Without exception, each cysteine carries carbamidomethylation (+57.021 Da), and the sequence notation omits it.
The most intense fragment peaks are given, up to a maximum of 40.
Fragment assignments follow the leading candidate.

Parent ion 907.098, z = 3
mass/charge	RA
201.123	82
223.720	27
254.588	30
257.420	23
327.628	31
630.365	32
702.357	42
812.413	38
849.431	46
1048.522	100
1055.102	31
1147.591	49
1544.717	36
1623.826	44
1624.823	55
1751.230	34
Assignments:
702.357 y6+
849.431 y7+ +F
1048.522 y9+ +AQ
1147.591 y10+ +V
1623.826 y14+
812.413 y14++
201.123 b2+ +SL
1624.823 y14+ 13C
Sequences that fit:
#1 SLEDFGDGGAFPEIHVAQFPLEMGR | 90%
Elemental formula: C122H179N31O38S | Theoretical neutral mass: 2718.2748 Da | Backbone bonds with an ion: 6 of 24 | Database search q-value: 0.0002 | Source protein: SNW domain-containing protein 1 (SNW1, A0A671VJZ4) | Protein positions: 54-78 | Species: Sparus aurata

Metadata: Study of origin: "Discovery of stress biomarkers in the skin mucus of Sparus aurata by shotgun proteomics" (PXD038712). Organism(s): Sparus aurata. Sample details: material: skin mucus; treatment: hypoxia. Digest: trypsin. MS instrument: Q Exactive.